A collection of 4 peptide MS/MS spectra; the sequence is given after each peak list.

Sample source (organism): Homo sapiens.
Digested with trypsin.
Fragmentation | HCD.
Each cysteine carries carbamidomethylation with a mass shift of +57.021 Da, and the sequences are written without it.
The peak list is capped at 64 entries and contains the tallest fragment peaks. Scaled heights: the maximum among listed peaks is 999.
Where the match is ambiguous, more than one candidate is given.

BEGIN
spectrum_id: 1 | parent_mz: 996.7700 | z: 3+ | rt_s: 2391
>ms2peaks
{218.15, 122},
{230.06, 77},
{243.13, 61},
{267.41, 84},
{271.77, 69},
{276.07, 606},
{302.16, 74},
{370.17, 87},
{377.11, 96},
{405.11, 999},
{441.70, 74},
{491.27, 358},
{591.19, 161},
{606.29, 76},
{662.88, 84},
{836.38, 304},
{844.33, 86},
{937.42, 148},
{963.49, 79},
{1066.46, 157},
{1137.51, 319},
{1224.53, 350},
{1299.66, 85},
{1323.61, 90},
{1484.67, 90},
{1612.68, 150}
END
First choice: CDEWSVN[+0.9840]SVGKIECVSAETTEDCIAK
Confidence: 95%
Could also be: CDEWSVNSVGKIECVSAETTEDCIAK via the M+1 peak, probability 5%
Molecular formula: C122H194N32O49S3
Peak assignments (top candidate): {"218.15": "y_2", "491.27": "y_4", "606.29": "y_5", "836.38": "y_7", "937.42": "y_8", "1066.46": "y_9", "1137.51": "y_10", "1224.53": "y_11", "1323.61": "y_12", "1612.68": "y_14", "276.07": "b_2", "405.11": "b_3", "591.19": "b_4", "377.11": "a_3", "243.13": "internal IE"}

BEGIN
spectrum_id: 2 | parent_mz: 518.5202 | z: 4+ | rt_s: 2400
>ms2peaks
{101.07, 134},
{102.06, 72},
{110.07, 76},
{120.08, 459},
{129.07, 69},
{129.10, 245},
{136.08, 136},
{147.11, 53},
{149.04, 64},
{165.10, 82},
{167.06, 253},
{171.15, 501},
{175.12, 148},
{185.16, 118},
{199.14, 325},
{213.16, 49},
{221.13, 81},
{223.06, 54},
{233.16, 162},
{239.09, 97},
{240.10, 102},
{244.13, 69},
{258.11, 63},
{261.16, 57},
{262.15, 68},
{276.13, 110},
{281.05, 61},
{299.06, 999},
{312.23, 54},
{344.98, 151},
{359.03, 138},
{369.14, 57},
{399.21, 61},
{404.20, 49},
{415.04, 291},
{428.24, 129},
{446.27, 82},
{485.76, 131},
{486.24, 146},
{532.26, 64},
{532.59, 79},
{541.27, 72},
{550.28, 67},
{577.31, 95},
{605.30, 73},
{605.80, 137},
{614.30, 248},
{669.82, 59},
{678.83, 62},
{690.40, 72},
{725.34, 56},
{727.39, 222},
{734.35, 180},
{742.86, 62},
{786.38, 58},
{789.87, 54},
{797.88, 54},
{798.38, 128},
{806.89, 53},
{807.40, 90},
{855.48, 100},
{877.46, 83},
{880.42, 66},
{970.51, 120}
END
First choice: VVIFQQEQEN[+0.9840]KIQSHSR
Confidence: 99%
Molecular formula: C89H143N27O30
Peak assignments: {"175.12": "y_1", "262.15": "y_2", "399.21": "y_3", "486.24": "y_4", "614.30": "y_5", "727.39": "y_6", "855.48": "y_7", "428.24": "y_7^2", "970.51": "y_8", "485.76": "y_8^2", "550.28": "y_9^2", "678.83": "y_11^2", "742.86": "y_12^2", "806.89": "y_13^2", "880.42": "y_14^2", "199.14": "b_2", "312.23": "b_3", "541.27": "y_9-18^2", "605.30": "y_10-18^2", "605.80": "y_10-17^2", "669.82": "y_11-18^2", "734.35": "y_12-17^2", "797.88": "y_13-18^2", "798.38": "y_13-17^2", "171.15": "a_2", "185.16": "internal VI-28", "213.16": "internal VI", "233.16": "internal IF-28", "240.10": "internal QE-18", "244.13": "internal N[+0.9840]K", "258.11": "internal QE", "261.16": "internal IF", "276.13": "internal FQ", "101.07": "imm Q", "102.06": "imm E", "110.07": "imm H", "120.08": "imm F", "807.40": "y_13^2 13C"}

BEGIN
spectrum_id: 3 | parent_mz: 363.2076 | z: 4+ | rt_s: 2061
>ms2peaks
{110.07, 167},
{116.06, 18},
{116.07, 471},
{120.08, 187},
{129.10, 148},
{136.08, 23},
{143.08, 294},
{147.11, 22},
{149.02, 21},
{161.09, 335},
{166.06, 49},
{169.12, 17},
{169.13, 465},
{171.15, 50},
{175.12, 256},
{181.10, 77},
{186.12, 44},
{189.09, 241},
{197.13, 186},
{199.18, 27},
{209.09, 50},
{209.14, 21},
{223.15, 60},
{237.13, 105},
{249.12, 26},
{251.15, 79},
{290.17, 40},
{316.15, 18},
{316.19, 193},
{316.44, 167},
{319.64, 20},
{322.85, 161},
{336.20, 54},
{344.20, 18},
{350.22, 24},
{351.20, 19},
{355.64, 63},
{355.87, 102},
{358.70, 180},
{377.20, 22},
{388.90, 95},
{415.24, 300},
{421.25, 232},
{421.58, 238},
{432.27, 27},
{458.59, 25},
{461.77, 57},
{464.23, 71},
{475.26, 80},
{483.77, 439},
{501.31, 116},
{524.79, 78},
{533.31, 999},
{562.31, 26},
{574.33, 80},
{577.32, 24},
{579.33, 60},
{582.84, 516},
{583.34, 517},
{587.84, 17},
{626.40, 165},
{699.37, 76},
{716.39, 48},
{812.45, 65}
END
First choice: STPVVHLHFTRR
Confidence: 99%
Molecular formula: C65H104N22O16
Peak assignments: {"175.12": "y_1", "432.27": "y_3", "579.33": "y_4", "290.17": "y_4^2", "716.39": "y_5", "358.70": "y_5^2", "415.24": "y_6^2", "483.77": "y_7^2", "322.85": "y_7^3", "533.31": "y_8^2", "355.87": "y_8^3", "582.84": "y_9^2", "388.90": "y_9^3", "421.25": "y_10^3", "316.19": "y_10^4", "189.09": "b_2", "562.31": "y_4-17", "699.37": "y_5-17", "812.45": "y_6-17", "475.26": "y_7-17^2", "524.79": "y_8-17^2", "574.33": "y_9-17^2", "161.09": "a_2", "169.13": "internal PV-28", "197.13": "internal PV", "209.14": "internal VH-28", "223.15": "internal HL-28", "237.13": "internal VH", "249.12": "internal FT", "251.15": "internal HL", "336.20": "internal VVH", "350.22": "internal VHL", "110.07": "imm H", "120.08": "imm F", "316.44": "y_10^4 13C", "421.58": "y_10^3 13C", "583.34": "y_9^2 13C"}

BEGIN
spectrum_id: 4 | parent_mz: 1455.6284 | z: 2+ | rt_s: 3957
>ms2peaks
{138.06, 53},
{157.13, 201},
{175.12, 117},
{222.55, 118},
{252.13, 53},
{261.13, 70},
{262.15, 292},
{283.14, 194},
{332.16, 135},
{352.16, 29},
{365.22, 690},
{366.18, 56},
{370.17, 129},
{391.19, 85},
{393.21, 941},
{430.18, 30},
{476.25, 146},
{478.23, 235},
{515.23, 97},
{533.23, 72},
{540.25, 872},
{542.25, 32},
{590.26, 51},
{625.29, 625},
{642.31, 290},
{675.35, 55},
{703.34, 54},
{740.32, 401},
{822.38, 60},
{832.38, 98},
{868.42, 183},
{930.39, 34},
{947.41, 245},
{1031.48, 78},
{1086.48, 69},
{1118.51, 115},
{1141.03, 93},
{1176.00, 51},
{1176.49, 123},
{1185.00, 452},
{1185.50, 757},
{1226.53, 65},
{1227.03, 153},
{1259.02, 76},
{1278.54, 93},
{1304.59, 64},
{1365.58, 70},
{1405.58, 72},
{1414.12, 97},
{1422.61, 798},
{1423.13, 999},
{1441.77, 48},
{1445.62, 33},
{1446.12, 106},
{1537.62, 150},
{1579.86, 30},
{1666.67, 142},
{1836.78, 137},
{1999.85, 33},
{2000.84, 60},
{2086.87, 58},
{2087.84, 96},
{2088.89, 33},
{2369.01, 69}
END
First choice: Q[+0.9840]PAIMPGQSYGLEDGSCSYKDFSESR
Confidence: 90%
Could also be: QPAIMPGQSYGLEDGSCSYKDFSESR via the M+1 peak, probability 5%
Molecular formula: C123H184N32O46S2
Peak assignments (top candidate): {"175.12": "y_1", "262.15": "y_2", "391.19": "y_3", "478.23": "y_4", "625.29": "y_5", "740.32": "y_6", "868.42": "y_7", "1031.48": "y_8", "1118.51": "y_9", "1278.54": "y_10", "1365.58": "y_11", "1422.61": "y_12", "1537.62": "y_13", "1666.67": "y_14", "1836.78": "y_16", "1999.85": "y_17", "2086.87": "y_18", "2369.01": "y_21", "1185.00": "y_21^2", "1405.58": "y_12-17", "1176.00": "y_21-18^2", "1176.49": "y_21-17^2", "393.21": "b_4-18", "283.14": "internal PGQ", "370.17": "internal PGQS", "533.23": "internal PGQSY", "590.26": "internal PGQSYG", "1185.50": "y_21^2 13C", "2000.84": "y_17 13C"}